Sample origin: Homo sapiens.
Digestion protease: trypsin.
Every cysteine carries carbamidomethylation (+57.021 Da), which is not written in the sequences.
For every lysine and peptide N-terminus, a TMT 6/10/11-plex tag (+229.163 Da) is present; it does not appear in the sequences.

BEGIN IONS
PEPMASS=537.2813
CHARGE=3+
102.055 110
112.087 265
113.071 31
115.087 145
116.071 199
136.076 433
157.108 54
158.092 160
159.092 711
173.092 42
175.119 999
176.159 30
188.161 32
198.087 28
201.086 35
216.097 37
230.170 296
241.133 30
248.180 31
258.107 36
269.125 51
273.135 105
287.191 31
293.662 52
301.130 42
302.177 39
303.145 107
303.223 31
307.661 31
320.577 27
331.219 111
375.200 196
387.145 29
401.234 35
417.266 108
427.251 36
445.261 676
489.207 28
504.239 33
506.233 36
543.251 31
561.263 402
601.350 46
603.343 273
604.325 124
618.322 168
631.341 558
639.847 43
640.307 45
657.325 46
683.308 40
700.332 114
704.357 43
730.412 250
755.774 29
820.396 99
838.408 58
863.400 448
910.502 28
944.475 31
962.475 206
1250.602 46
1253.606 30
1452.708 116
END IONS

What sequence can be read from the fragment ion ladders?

The precursor m/z of 537.2813 at charge 3+ translates to a neutral mass of 1608.822 Da.

Here is the y series, read from the C-terminus and starting from water plus a proton (19.018):
y1 175.119: +156.101 = R
y3 375.200: +200.081 = maybe A + E; order not shown
y4 504.239: +129.039 = E
y5 561.263: +57.024 = G
Remaining mass between the last y ion and MH+: 1048.57 = an unread stretch

b-ion series, N-terminus onward, starting at 1.007 (a proton):
b1 331.219: +330.212 = T with the terminal +229.16
b2 445.261: +114.042 = N
b3 631.341: +186.080 = W
b4 730.412: +99.071 = V

b 730.412 plus y 561.263 differs from the neutral mass plus two protons by 319.16 = maybe R + Y; order not shown

Putting the steps together: TNWV[319.16 Da]GE[200.081 Da]R. This is not a full sequence.

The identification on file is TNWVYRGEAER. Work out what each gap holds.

YR weighs 319.164, for the gap of 319.16.
AE weighs 200.080, for the gap of 200.081.
Whole peptide: calculated 1608.821 Da, measured 1608.822.

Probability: 0.99
Assigned peaks: immonium E (102.055), immonium R-NH3 (112.087), immonium Y (136.076), y1-H2O (157.108), y1-NH3 (158.092), immonium W (159.092), internal EA-CO (173.092), y1 (175.119), internal EA (201.086), tag ion (230.170), internal GEA (258.107), internal NW-CO (273.135), internal NW (301.130), a1 (303.223), b1 (331.219), y3 (375.200), a2 (417.266), b2-H2O (427.251), b2 (445.261), y4 (504.239), internal YRGE (506.233), y5-H2O (543.251), y5 (561.263), a3 (603.343), b8(2+) (618.322), b3 (631.341), y10(2+) (640.307), y6-NH3 (700.332), b4 (730.412), y7-NH3 (863.400), y8-NH3 (962.475)